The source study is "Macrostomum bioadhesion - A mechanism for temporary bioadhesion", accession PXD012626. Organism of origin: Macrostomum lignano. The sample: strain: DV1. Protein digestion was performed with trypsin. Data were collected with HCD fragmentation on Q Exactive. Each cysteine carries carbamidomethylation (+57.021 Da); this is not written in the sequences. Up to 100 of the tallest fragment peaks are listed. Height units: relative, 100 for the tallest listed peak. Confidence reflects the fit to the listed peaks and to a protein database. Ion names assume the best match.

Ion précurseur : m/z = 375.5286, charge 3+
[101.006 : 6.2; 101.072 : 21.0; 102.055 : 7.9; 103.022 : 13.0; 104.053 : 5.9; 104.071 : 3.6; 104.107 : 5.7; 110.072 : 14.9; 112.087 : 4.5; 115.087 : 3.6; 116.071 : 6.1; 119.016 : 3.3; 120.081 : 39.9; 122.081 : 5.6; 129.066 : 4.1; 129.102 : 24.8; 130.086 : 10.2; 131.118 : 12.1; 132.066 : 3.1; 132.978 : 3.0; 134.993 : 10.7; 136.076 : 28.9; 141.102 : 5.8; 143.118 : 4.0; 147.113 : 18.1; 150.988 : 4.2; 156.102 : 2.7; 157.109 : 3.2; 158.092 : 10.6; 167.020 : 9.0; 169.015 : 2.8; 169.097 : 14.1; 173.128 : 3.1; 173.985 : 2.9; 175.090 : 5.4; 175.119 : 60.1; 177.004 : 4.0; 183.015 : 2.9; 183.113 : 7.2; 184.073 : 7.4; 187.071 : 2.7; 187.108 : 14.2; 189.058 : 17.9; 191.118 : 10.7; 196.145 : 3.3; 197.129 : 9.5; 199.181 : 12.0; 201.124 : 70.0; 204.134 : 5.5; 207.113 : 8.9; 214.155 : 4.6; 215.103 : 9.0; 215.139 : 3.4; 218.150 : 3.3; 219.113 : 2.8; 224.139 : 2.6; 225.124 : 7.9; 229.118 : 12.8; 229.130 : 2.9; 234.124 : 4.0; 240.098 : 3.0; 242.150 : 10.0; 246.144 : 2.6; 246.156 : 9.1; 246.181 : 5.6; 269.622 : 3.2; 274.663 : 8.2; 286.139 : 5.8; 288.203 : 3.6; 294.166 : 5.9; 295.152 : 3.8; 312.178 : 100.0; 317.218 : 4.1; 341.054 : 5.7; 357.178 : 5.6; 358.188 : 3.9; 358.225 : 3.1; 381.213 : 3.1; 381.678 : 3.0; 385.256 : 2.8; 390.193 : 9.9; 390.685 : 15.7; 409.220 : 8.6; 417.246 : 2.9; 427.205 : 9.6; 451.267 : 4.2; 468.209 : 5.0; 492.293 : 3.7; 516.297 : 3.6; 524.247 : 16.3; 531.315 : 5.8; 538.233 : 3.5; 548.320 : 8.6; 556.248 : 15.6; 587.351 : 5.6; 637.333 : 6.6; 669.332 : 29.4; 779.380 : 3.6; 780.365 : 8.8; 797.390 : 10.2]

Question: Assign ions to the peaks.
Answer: Q immonium (101.072) | E immonium (102.055) | H immonium (110.072) | R-NH3 immonium (112.087) | y1-H2O+ (157.109) | y1-NH3+ (158.092) | y1+ (175.119) | a2+ (187.108) | b2+ (215.103) | y4-H2O++ (269.622) | y2-H2O+ (294.166) | y2-NH3+ (295.152) | y2+ (312.178) | DLQ internal (357.178) | y6-H2O++ (390.193) | y6-NH3++ (390.685) | y3+ (427.205) | y4-H2O+ (538.233) | y4+ (556.248) | y5+ (669.332) | y6-H2O+ (779.380) | y6-NH3+ (780.365) | y6+ (797.390)

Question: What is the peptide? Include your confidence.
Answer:
* VDLQLEDHR	99%

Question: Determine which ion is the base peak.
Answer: It is y2+ at m/z 312.178: the last 2 residues (HR), charge 1+.